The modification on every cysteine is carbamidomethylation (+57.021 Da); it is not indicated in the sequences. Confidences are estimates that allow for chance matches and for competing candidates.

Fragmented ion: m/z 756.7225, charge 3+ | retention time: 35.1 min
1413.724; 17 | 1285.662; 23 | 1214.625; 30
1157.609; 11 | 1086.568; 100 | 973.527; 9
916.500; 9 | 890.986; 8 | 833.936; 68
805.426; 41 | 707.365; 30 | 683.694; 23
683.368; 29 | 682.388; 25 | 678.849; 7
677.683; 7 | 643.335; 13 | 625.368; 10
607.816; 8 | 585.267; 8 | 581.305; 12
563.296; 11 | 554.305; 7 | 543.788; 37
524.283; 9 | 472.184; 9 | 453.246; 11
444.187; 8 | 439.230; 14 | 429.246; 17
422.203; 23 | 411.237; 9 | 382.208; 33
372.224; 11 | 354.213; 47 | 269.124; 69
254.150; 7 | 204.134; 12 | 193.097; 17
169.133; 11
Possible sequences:
#1 GYPGNIGPVGAAGAP[Oxidation]GPHGPVGPAGK	90%
Mods: oxidation on P15
Share of listed intensity explained: 81%
Cleavages seen: 15 of 25
Protein's organism: Homo sapiens
Interpreted peaks:
* 204.134 = y2
* 372.224 = y4
* 429.246 = y5
* 625.368 = y7
* 682.388 = y8
* 916.500 = y10
* 973.527 = y11
* 1086.568 = y12
* 543.788 = y12(2+)
* 1157.609 = y13
* 1214.625 = y14
* 607.816 = y14(2+)
* 1285.662 = y15
* 643.335 = y15(2+)
* 678.849 = y16(2+)
* 1413.724 = y17
* 707.365 = y17(2+)
* 805.426 = y19(2+)
* 833.936 = y20(2+)
* 354.213 = y4-H2O
* 472.184 = b5-NH3
* 585.267 = b6-NH3
* 193.097 = a2
* 254.150 = GPV internal
* 269.124 = PGN internal
* 382.208 = PGNI internal
* 439.230 = PGNIG internal
* 453.246 = PVGAAG internal

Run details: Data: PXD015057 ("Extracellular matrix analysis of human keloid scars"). Species of origin: Homo sapiens. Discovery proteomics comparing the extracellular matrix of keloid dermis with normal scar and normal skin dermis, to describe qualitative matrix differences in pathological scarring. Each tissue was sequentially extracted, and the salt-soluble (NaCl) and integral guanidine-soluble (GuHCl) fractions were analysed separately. The sample: material: dermis (de-epithelialized skin); extract: 4 M guanidine hydrochloride (integral ECM fraction). Enzymatic digestion was performed using trypsin. Acquired on Q Exactive.